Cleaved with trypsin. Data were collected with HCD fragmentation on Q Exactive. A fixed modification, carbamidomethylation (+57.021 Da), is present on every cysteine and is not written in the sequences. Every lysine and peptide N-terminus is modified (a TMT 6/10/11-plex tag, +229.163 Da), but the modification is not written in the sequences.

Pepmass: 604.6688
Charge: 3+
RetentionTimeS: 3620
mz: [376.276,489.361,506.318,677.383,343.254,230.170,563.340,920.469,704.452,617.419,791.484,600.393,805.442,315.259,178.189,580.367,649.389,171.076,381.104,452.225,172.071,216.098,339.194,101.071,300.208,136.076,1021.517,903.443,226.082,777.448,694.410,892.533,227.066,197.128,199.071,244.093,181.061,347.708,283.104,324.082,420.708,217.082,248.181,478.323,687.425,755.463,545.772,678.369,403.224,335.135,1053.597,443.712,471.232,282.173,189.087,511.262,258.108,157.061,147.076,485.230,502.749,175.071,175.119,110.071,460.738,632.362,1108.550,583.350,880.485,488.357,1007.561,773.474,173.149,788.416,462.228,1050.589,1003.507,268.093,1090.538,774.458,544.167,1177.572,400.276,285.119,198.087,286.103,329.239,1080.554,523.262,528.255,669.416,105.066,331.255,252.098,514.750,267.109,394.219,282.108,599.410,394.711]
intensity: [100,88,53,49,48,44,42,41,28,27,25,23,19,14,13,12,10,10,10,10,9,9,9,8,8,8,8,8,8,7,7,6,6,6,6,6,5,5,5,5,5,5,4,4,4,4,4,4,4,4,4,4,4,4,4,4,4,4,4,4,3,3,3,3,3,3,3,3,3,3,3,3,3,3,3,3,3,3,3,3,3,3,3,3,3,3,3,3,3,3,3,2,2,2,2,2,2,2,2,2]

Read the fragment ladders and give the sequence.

A neutral mass of 1810.985 Da follows from the precursor at m/z 604.6688 with charge 3+.

The y-ion series, read from the C-terminus, with a start of 19.018 (water plus a proton):
y1 376.276: +357.258 = K(+229.16)
y2 489.361: +113.085 = L/I
y3 617.419: +128.058 = Q
y4 704.452: +87.033 = S
y5 791.484: +87.032 = S
y6 892.533: +101.049 = T
y7 1007.561: +115.028 = D
Last y ion to MH+: 804.43 = an unread stretch

b ions, from the N-terminus, starting at a proton (1.007):
b1 343.254: +342.247 = L/I with the terminal +229.16
b2 506.318: +163.064 = Y
b3 563.340: +57.022 = G
b4 677.383: +114.043 = N
b5 805.442: +128.059 = Q
b6 920.469: +115.027 = D
b7 1021.517: +101.048 = T
b8 1108.550: +87.033 = S

The peptide comes out as IYGNQDTSSQLK, calculated mass 1810.983 Da. These steps cannot tell L from I.

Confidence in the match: 0.99
Fragment matches:
376.276,y1
489.361,y2
617.419,y3
704.452,y4
791.484,y5
892.533,y6
1007.561,y7
343.254,b1
506.318,b2
563.340,b3
677.383,b4
805.442,b5
920.469,b6
1021.517,b7
1108.550,b8
599.410,y3-H2O
600.393,y3-NH3
687.425,y4-NH3
773.474,y5-H2O
774.458,y5-NH3
788.416,b5-NH3
903.443,b6-NH3
1003.507,b7-H2O
1090.538,b8-H2O
1177.572,b9-H2O
315.259,a1
478.323,a2
649.389,a4
777.448,a5
1080.554,a8
147.076,internal-SS-CO
157.061,internal-SS-H2O
171.076,internal-TS-H2O
172.071,internal-GN
175.071,internal-SS
189.087,internal-TS
198.087,internal-SQ-H2O
199.071,internal-DT-H2O
216.098,internal-SQ
217.082,internal-DT
244.093,internal-QD
335.135,internal-YGN
101.071,imm Q
136.076,imm Y
230.170,whole tag